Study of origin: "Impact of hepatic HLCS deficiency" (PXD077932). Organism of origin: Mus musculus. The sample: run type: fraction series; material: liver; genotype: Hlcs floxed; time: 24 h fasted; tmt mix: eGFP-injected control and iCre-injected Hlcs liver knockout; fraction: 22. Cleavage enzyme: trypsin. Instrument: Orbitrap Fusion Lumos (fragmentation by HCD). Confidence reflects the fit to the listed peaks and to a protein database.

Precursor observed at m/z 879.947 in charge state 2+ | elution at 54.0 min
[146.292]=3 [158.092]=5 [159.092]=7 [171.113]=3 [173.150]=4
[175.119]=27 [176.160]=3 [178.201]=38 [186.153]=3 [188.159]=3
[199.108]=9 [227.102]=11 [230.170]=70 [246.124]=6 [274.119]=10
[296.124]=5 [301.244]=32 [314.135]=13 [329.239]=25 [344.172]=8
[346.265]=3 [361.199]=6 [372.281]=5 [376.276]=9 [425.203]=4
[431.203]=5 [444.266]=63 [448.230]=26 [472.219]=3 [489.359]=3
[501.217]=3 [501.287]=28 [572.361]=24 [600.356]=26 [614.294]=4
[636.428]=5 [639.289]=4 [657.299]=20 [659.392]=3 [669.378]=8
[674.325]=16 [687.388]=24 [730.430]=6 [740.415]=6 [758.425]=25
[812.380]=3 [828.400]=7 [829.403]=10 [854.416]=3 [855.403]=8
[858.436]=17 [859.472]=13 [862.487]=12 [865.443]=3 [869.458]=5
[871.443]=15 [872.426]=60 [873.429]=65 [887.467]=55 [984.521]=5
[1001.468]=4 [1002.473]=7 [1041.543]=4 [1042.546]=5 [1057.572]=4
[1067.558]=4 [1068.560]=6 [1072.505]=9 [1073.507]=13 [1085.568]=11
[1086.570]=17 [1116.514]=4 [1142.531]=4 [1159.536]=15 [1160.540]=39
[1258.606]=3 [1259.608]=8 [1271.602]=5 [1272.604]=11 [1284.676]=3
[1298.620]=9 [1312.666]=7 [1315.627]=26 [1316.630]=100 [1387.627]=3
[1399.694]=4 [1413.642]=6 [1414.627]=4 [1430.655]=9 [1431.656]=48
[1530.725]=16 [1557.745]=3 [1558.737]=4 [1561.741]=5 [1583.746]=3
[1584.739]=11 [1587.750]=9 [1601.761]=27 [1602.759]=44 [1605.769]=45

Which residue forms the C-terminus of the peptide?
R (arginine).

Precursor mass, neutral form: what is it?
1757.879 Da. Working: subtract the proton mass 1.00728 from the m/z, then multiply by 2.

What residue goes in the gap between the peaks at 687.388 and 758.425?
Gap 71.037: alanine (A), residue mass 71.037.

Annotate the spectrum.
* 175.12 = y1
* 361.20 = y2
* 448.23 = y3
* 674.33 = y5
* 872.43 = y7
* 1001.47 = y8
* 1072.51 = y9
* 1159.54 = y10
* 1258.61 = y11
* 1315.63 = y12
* 1430.66 = y13
* 329.24 = b1
* 444.27 = b2
* 501.29 = b3
* 600.36 = b4
* 687.39 = b5
* 758.43 = b6
* 887.47 = b7
* 984.52 = b8
* 1085.57 = b9
* 158.09 = y1-17
* 344.17 = y2-17
* 431.20 = y3-17
* 657.30 = y5-17
* 854.42 = y7-18
* 855.40 = y7-17
* 669.38 = b5-18
* 740.42 = b6-18
* 869.46 = b7-18
* 1067.56 = b9-18
* 301.24 = a1
* 572.36 = a4
* 659.39 = a5
* 730.43 = a6
* 859.47 = a7
* 1057.57 = a9
* 171.11 = PT-28 internal
* 199.11 = PT internal
* 227.10 = EP internal
* 246.12 = SW-28 internal
* 274.12 = SW internal
* 296.12 = PES-18 internal
* 314.14 = PES internal
* 425.20 = EPTP internal
* 159.09 = immonium W
* 230.17 = whole tag
* 873.43 = y7 isotope
* 1068.56 = b9-18 isotope

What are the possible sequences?
1. (+229.16)-VDGVSAEPTPESWR	99%

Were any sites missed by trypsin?
It has none.

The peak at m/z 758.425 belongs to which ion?
The ion b6 accounts for m/z 758.425: the first 6 residues (VDGVSA), charge 1+.